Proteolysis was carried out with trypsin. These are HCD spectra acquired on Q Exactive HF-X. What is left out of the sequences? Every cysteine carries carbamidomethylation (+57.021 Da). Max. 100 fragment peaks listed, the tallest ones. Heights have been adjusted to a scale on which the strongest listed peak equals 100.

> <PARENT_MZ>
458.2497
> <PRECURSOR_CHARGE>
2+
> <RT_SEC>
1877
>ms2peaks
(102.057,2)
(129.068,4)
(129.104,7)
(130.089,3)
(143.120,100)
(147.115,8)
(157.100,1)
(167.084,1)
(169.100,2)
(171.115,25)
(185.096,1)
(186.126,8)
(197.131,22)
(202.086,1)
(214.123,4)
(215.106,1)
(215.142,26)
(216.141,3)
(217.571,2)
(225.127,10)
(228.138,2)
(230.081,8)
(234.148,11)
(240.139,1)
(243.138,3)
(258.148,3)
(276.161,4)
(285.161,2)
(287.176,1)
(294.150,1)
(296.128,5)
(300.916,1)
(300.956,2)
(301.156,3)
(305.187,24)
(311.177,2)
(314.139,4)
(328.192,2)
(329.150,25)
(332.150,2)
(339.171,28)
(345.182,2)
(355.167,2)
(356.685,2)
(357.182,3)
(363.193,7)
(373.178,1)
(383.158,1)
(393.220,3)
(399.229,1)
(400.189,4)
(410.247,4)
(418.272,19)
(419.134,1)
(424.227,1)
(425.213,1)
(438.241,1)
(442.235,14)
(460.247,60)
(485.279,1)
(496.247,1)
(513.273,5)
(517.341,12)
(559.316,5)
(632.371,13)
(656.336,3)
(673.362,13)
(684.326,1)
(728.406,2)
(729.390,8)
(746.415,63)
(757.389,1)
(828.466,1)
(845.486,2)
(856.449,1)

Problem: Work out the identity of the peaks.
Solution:
  102.057 a1
  129.104 y1-18
  130.089 y1-17
  147.115 y1
  215.142 a2
  225.127 b2-18
  243.138 b2
  258.148 y2-18
  276.161 y2
  296.128 int. PSE-18
  311.177 int. NVP
  314.139 int. PSE
  339.171 b3-18
  345.182 y3-18
  357.182 b3
  363.193 y3
  438.241 b4-18
  442.235 y4-18
  460.247 y4
  559.316 y5
  656.336 y6-17
  673.362 y6

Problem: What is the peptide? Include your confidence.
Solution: EINVPSEK
Confidence in the match: 0.99
Probably mixed in: AVNDVIASK (2+), giving b2 171.115, y2 234.148, b3 285.161, y3 305.187, b4 400.189, y4 418.272, y5 517.341, y6 632.371, y7 746.415, y8 845.486